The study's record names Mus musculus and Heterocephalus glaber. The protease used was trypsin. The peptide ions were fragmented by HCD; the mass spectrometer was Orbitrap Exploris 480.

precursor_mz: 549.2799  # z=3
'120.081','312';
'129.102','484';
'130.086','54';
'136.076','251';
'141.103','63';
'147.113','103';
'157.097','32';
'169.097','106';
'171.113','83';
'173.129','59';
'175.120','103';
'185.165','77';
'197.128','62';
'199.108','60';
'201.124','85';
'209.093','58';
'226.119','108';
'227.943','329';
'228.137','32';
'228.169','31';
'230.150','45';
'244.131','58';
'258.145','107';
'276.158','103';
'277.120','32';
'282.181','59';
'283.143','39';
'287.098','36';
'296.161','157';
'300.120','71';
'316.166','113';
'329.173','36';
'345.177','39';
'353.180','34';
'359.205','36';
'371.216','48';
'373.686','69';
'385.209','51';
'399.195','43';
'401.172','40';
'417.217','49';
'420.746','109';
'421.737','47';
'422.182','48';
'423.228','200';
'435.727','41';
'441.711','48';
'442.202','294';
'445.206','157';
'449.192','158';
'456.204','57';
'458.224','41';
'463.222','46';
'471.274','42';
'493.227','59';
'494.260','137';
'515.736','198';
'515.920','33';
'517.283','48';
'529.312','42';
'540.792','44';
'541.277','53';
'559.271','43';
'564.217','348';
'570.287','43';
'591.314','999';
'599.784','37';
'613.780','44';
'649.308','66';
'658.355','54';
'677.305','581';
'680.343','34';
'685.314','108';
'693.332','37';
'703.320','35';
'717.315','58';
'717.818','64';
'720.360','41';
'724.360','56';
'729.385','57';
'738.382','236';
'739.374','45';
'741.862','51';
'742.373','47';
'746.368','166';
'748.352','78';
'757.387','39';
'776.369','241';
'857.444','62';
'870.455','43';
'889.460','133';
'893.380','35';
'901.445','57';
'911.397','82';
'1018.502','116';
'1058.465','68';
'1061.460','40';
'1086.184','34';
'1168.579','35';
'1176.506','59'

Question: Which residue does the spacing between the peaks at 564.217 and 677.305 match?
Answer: Gap of 113.088 observed, consistent with residue mass 113.084 for leucine or isoleucine (L/I).

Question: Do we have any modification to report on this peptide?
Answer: Yes, specifically carbamidomethylation on C13.

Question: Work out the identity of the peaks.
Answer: 175.120 y1+, 449.192 y3+, 564.217 y4+, 677.305 y5+, 776.369 y6+, 889.460 y7+, 1018.502 y8+, 724.360 y12++, 199.108 b2+, 401.172 b4+, 757.387 b7+, 870.455 b8+, 435.727 b8++, 739.374 b7-H2O+, 171.113 a2+, 258.145 a3+, 300.120 int(PSD)

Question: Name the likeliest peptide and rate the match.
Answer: TPSDVKELVLDNC[Carbamidomethyl]R, probability 99%
Probable second peptide in the scan: DKTKNC[Carbamidomethyl]YFPAFEK (3+, m/z 549.93): 147.113 y1+, 244.131 b2+, 276.158 y2+, 345.177 b3+, 494.260 y4+, 591.314 y5+, 738.382 y6+, 901.445 y7+